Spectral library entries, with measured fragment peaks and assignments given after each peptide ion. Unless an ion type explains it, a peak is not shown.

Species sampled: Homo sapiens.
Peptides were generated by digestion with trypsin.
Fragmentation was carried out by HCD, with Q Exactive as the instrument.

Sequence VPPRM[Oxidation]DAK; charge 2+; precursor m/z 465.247
{129.102, 426}[y1-18] {130.086, 148}[y1-17] {147.112, 294}[y1] {169.133, 378}[a2] {197.128, 172}[b2] {200.139, 69}[y2-18] {201.123, 54}[y2-17] {218.149, 678}[y2] {367.184, 48}[y6^2] {383.713, 518}[y7-64^2]
{406.707, 143}[y7-18^2] {407.202, 52}[y7-17^2] {415.712, 999}[y7^2] {433.247, 236}[precursor-64^2] {516.222, 56}[PRM[Oxidation]D internal] {613.274, 168}[PPRM[Oxidation]D internal] {648.344, 418}[b6-64] {669.365, 586}[y6-64] {684.312, 50}[PPRM[Oxidation]DA internal] {712.342, 341}[b6]
{715.351, 73}[y6-18] {716.341, 34}[y6-17] {719.381, 67}[b7-64] {733.363, 756}[y6] {766.418, 215}[y7-64] {783.379, 48}[b7] {830.416, 225}[y7]
ID confidence: 98%

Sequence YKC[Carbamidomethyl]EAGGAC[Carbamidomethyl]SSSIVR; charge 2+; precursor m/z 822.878
{133.043, 25}[imm. C(cam)] {136.075, 66}[imm. Y] {175.119, 110}[y1] {262.085, 38}[C[Carbamidomethyl]E-28 internal] {274.187, 40}[y2] {275.138, 61}[b2-17] {290.080, 121}[C[Carbamidomethyl]E internal] {292.165, 231}[b2] {361.117, 137}[C[Carbamidomethyl]EA internal] {418.138, 22}[C[Carbamidomethyl]EAG internal]
{418.174, 19}[KC[Carbamidomethyl]E internal] {434.185, 23}[b3-18] {452.195, 193}[b3] {474.302, 28}[y4] {489.211, 32}[KC[Carbamidomethyl]EA internal] {561.335, 38}[y5] {563.227, 21}[b4-18] {581.237, 59}[b4] {624.280, 24}[a5] {648.366, 87}[y6]
{652.275, 67}[b5] {668.290, 26}[y13-18^2] {677.295, 48}[y13^2] {709.297, 25}[b6] {732.834, 17}[y14-17^2] {741.343, 241}[y14^2] {808.395, 179}[y7] {813.870, 48}[precursor-18^2] {814.374, 58}[precursor-18^2 13C] {837.354, 30}[b8]
{879.433, 106}[y8] {936.454, 243}[y9] {993.475, 756}[y10] {1064.512, 610}[y11] {1175.541, 35}[y12-18] {1193.554, 446}[y12] {1335.578, 35}[y13-18] {1336.566, 41}[y13-17] {1353.586, 999}[y13] {1470.629, 16}[b14]
ID confidence: 99%

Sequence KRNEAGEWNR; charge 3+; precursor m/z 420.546
{102.055, 250}[imm. E] {112.087, 56}[imm. R-17] {158.092, 66}[y1-17] {159.076, 59}[GE-28 internal] {159.091, 254}[imm. W] {175.119, 533}[y1] {187.071, 85}[GE internal] {229.611, 66}[y3-17^2] {256.134, 329}[b4-17^2] {268.176, 70}[b2-17]
{272.134, 81}[y2-17] {289.161, 256}[y2] {291.652, 89}[b5-17^2] {300.166, 71}[b5^2] {382.219, 49}[b3-17] {458.213, 59}[y3-17] {475.240, 766}[y3] {500.292, 52}[a4] {511.260, 255}[b4-17] {528.288, 172}[b4]
{566.267, 62}[y9^2] {586.270, 57}[y4-18] {599.323, 51}[b5] {604.280, 256}[y4] {628.352, 57}[a6] {639.317, 179}[b6-17] {643.295, 85}[y5-18] {656.344, 55}[b6] {661.303, 999}[y5] {732.340, 143}[y6]
{768.358, 56}[b7-17]
ID confidence: 99%

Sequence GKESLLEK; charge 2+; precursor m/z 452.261
{102.055, 37}[imm. E] {129.102, 999}[y1-18] {130.086, 132}[y1-17] {147.113, 184}[y1] {169.097, 83}[b2-17] {186.124, 170}[b2] {258.145, 99}[b5^2] {276.155, 80}[y2] {297.155, 34}[b3-18] {312.155, 38}[ESL-18 internal]
{315.165, 50}[b3] {330.165, 38}[ESL internal] {345.176, 28}[KES internal] {389.239, 68}[y3] {423.748, 33}[y7^2] {443.250, 40}[ESLL internal] {502.323, 16}[y4] {515.283, 28}[b5] {589.356, 124}[y5] {700.387, 95}[y6-18]
{718.397, 364}[y6]
ID confidence: 99%